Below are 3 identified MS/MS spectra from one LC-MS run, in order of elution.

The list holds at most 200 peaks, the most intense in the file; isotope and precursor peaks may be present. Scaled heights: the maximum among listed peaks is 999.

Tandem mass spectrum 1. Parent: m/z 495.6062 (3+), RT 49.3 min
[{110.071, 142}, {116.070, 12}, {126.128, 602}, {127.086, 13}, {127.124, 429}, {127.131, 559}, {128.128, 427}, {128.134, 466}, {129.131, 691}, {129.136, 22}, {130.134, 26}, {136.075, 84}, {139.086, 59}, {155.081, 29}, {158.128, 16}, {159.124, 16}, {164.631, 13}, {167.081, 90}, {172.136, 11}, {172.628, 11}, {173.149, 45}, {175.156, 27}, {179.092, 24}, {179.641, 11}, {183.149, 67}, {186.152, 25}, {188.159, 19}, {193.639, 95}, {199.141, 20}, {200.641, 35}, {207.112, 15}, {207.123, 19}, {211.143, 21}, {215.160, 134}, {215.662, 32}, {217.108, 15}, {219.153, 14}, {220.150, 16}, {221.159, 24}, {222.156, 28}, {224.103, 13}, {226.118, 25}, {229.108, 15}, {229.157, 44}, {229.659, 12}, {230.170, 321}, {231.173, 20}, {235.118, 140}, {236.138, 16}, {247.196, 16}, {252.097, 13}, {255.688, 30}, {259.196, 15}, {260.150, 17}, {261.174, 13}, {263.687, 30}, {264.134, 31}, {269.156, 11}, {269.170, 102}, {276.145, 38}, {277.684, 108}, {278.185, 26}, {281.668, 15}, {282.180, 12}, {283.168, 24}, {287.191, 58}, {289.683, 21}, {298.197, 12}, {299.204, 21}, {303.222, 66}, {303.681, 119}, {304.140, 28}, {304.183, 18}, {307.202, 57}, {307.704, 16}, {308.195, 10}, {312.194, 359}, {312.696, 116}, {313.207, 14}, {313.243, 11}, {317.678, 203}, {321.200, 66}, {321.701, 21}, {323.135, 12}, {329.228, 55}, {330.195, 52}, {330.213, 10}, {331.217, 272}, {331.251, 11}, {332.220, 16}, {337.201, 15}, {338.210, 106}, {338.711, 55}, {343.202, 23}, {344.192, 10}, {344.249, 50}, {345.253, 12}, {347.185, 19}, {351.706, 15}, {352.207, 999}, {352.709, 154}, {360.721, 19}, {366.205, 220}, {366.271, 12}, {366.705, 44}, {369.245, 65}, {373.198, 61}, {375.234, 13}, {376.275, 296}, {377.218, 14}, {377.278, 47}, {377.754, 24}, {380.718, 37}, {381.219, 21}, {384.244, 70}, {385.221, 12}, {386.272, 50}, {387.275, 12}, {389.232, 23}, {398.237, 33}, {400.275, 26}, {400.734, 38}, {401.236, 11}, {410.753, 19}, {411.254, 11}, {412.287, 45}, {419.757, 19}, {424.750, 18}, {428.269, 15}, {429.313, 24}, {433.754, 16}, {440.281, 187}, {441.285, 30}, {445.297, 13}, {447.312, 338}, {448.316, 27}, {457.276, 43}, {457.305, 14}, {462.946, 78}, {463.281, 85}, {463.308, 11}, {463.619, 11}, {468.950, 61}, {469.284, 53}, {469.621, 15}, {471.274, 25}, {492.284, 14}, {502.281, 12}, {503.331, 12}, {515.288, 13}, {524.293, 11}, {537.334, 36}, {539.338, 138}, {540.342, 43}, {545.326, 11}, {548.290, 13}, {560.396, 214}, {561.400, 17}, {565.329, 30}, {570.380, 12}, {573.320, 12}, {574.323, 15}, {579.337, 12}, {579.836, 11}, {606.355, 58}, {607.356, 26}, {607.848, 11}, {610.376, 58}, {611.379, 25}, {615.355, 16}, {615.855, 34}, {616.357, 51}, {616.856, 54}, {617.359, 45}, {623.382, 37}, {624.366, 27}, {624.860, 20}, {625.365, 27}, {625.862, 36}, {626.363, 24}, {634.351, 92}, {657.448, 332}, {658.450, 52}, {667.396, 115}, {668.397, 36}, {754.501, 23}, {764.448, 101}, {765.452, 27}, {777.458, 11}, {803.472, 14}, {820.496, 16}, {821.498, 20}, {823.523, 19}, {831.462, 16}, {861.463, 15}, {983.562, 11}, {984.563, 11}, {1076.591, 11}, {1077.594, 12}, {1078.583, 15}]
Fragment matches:
- y1, 376.275
- y2, 539.338
- y3, 610.376
- y4, 667.396
- y5, 764.448
- b1, 386.272
- b1^2, 193.639
- b2, 457.305
- b2^2, 229.157
- b3^2, 277.684
- b2-17, 440.281
- b2-18^2, 220.150
- b3-17, 537.334
- b3-17^2, 269.170
- b4-98, 623.382
- b4-98^2, 312.194
- b5-98^2, 360.721
- b6-98, 777.458
- b6-98^2, 389.232
- b7-98^2, 424.750
- a2, 429.313
- parent-98^3, 462.946
- internal-PGA, 226.118
- imm. Y, 136.075
- cleaved tag, 230.170
- reporter ion, 126.128
- reporter ion, 127.124
- reporter ion, 127.131
- reporter ion, 128.128
- reporter ion, 128.134
- reporter ion, 129.131
- reporter ion, 129.136
- reporter ion, 130.134
- b2^2 M+1, 229.659
- cleaved tag M+1, 231.173
- b3^2 M+1, 278.185
- b4-98^2 M+1, 312.696
- y1 M+1, 377.278
- b1 M+1, 387.275
- b2-17 M+1, 441.285
- parent-98^3 M+1, 463.281
- parent-98^3 M+2, 463.619
- y2 M+1, 540.342
- y3 M+1, 611.379
- y4 M+1, 668.397
- y5 M+1, 765.452
Possible identities:
1. [TMT6plex]-RAPS[Phospho]PGAYK[TMT6plex], 0.99
Organism: Homo sapiens
Precursor neutral mass: 1483.797 Da
Order taken from the database: none

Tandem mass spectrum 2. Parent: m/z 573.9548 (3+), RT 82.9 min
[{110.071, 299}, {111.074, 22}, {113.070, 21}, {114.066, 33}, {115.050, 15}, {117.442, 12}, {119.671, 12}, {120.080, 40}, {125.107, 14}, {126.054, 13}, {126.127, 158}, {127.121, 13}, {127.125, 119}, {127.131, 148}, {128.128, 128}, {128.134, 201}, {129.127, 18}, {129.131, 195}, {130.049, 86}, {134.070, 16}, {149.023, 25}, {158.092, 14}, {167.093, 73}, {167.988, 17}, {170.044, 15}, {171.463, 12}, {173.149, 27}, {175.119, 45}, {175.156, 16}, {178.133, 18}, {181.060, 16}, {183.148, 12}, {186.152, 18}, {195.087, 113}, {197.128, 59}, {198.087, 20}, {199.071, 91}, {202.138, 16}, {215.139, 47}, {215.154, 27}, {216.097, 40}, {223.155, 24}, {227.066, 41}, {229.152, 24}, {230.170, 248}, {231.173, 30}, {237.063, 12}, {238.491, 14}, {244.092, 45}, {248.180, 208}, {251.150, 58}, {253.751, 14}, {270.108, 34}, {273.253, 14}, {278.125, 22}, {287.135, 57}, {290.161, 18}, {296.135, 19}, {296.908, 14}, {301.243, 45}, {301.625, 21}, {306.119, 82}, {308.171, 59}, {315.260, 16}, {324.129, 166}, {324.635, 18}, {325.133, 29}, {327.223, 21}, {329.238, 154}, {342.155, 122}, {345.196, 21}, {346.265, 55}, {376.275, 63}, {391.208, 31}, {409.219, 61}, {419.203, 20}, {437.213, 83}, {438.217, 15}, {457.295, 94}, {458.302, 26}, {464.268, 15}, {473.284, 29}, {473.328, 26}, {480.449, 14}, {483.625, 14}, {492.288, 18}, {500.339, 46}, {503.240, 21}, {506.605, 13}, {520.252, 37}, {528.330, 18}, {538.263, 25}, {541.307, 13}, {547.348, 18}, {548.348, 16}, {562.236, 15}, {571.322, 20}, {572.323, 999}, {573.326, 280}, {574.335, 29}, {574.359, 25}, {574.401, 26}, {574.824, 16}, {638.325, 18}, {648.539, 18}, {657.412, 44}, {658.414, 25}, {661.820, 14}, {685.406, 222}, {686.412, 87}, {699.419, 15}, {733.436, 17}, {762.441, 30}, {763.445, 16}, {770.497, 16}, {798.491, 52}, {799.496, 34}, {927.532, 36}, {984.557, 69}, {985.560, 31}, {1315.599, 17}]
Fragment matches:
- b1, 329.238
- b2, 457.295
- b3, 572.323
- b4, 685.406
- b5, 798.491
- b6, 927.532
- b7, 984.557
- y2-98, 216.097
- y3-98, 287.135
- y6-98, 638.325
- a1, 301.243
- a4, 657.412
- a5, 770.497
- internal-GH-28, 167.093
- internal-GH, 195.087
- internal-LT-18, 197.128
- internal-LT, 215.139
- internal-HL-28, 223.155
- internal-QD, 244.092
- internal-HL, 251.150
- internal-EGH-18, 306.119
- internal-GHL, 308.171
- internal-EGH, 324.129
- internal-GHLT, 409.219
- internal-IEGH, 437.213
- imm. H, 110.071
- cleaved tag, 230.170
- reporter ion, 126.127
- reporter ion, 127.121
- reporter ion, 127.125
- reporter ion, 127.131
- reporter ion, 128.128
- reporter ion, 128.134
- reporter ion, 129.127
- reporter ion, 129.131
- imm. H M+1, 111.074
- cleaved tag M+1, 231.173
- internal-EGH M+1, 325.133
- internal-IEGH M+1, 438.217
- b2 M+1, 458.302
- b3 M+1, 573.326
- a4 M+1, 658.414
- b4 M+1, 686.412
- b5 M+1, 799.496
- b7 M+1, 985.560
Possible identities:
1. [TMT6plex]-VQDLIEGHLTAS[Phospho]Q, 0.95
Organism: Homo sapiens
Precursor neutral mass: 1718.843 Da
Order taken from the database: H8-Q13

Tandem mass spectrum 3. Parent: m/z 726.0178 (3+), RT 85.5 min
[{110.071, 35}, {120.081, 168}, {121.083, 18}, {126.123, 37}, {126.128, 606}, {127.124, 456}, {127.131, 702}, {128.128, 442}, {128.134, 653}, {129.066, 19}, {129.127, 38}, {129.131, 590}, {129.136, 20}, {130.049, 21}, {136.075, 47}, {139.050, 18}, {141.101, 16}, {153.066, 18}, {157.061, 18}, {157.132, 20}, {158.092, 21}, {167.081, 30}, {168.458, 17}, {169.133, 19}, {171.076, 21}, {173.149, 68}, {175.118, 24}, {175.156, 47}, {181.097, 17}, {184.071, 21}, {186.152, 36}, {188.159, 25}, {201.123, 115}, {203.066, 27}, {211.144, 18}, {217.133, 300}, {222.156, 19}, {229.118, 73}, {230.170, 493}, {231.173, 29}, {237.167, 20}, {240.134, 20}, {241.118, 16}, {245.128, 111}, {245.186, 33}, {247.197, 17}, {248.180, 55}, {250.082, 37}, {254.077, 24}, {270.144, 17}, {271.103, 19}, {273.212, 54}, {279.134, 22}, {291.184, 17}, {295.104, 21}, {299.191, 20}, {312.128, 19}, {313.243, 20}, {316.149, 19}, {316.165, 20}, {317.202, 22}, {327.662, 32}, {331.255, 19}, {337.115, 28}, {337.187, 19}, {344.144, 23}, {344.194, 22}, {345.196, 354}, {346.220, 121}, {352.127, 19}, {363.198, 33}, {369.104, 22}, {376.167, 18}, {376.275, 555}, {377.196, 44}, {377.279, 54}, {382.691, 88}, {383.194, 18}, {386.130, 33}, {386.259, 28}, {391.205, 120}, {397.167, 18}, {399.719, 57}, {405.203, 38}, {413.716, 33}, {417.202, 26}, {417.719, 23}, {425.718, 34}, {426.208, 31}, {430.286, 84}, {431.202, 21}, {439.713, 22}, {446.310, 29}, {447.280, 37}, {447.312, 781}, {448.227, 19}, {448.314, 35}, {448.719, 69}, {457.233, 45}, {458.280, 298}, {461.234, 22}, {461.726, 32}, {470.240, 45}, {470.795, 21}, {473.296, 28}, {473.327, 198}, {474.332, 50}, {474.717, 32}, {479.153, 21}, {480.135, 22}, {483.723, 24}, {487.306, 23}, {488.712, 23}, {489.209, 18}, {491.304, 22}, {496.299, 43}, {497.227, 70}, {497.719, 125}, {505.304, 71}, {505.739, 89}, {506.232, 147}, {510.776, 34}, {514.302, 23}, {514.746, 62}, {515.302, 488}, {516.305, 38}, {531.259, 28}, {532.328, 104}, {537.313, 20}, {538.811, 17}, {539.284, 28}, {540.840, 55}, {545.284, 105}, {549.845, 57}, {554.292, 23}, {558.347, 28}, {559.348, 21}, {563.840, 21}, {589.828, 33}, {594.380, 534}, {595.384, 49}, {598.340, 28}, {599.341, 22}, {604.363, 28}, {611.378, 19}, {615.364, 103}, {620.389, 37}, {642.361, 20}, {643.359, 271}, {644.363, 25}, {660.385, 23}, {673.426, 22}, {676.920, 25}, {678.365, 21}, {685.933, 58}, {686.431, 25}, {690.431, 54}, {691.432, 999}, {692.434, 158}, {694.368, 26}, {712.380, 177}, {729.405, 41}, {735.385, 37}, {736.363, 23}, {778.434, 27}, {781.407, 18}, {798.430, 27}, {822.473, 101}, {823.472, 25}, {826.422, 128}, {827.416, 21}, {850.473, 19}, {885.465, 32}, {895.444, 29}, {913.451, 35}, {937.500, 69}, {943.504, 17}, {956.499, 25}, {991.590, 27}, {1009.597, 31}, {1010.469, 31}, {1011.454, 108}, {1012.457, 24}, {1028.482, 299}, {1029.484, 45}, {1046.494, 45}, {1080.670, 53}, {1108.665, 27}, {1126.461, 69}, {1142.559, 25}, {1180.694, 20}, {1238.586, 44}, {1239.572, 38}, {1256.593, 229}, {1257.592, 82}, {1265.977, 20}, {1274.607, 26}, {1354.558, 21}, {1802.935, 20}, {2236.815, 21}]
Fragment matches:
- y1, 376.275
- y2, 447.312
- y3, 594.380
- y4, 691.432
- y4^2, 346.220
- y5, 822.473
- y6, 937.500
- b1, 345.196
- b2, 458.280
- b3, 515.302
- b4, 643.359
- b8, 1126.461
- b10, 1354.558
- y4-18, 673.426
- b5-98, 712.380
- b6-98, 826.422
- b7-98, 913.451
- b8-98, 1028.482
- b10-98, 1256.593
- a1, 317.202
- a2, 430.286
- a3, 487.306
- a4, 615.364
- internal-DL-28, 201.123
- internal-SD, 203.066
- internal-PF-28, 217.133
- internal-DL, 229.118
- internal-PF, 245.128
- internal-SDL, 316.149
- internal-PFA, 316.165
- internal-DLD, 344.144
- internal-MPF, 376.167
- imm. F, 120.081
- cleaved tag, 230.170
- reporter ion, 126.123
- reporter ion, 126.128
- reporter ion, 127.124
- reporter ion, 127.131
- reporter ion, 128.128
- reporter ion, 128.134
- reporter ion, 129.127
- reporter ion, 129.131
- reporter ion, 129.136
- imm. F M+1, 121.083
- cleaved tag M+1, 231.173
- y1 M+1, 377.279
- y2 M+1, 448.314
- b3 M+1, 516.305
- y3 M+1, 595.384
- b4 M+1, 644.363
- y4 M+1, 692.434
- y5 M+1, 823.472
- b8-98 M+1, 1029.484
- b10-98 M+1, 1257.592
Possible identities:
1. [TMT6plex]-DLGQS[Phospho]NSDLDMPFAK[TMT6plex], 0.98
Organism: Homo sapiens
Precursor neutral mass: 2175.032 Da
Order taken from the database: S5-D8

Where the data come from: The sample is from Homo sapiens. Enzyme: trypsin. Instrument = Q Exactive.